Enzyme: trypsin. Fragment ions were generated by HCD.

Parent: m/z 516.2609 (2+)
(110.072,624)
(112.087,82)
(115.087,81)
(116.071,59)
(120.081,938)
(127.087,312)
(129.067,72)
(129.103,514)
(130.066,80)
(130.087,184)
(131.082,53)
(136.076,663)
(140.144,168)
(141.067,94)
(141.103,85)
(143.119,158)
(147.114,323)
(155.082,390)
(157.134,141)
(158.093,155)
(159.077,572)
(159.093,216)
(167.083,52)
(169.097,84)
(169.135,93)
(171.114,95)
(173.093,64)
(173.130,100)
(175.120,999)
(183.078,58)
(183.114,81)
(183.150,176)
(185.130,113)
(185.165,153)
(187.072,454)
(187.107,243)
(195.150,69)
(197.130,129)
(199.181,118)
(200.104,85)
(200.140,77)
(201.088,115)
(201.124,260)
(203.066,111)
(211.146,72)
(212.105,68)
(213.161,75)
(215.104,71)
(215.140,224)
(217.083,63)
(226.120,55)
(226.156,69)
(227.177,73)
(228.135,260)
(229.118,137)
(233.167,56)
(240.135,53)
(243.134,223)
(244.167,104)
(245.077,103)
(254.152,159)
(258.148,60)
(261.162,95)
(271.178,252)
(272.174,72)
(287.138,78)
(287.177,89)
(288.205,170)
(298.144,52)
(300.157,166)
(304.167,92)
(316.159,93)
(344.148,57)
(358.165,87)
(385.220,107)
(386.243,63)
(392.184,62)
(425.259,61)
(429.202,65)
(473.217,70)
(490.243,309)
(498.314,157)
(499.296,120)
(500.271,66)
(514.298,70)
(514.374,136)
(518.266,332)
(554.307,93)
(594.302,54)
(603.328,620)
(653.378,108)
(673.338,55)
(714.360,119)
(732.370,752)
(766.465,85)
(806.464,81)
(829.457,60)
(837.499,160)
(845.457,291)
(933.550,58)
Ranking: {"DALELWER": 0.99}
Elemental formula: C46H70N12O15; Matched intensity: 30%; Backbone bonds with an ion: 6 of 7; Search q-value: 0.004; Precursor neutral mass: 1030.507 Da
Annotation: 112.087 = immonium R-NH3, 158.093 = y1-NH3, 159.077 = a2, 159.093 = immonium W, 175.120 = y1, 187.072 = b2, 287.138 = y2-NH3, 300.157 = b3, 304.167 = y2, 429.202 = b4, 473.217 = y3-NH3, 490.243 = y3, 603.328 = y4, 714.360 = y5-H2O, 732.370 = y5, 845.457 = y6
Another precursor seems to contribute: GPVIDEVALVEHLR (3+, m/z 516.29): 155.082 = b2, 254.152 = b3, 288.205 = y2, 554.307 = y4, 653.378 = y5, 766.465 = y6, 837.499 = y7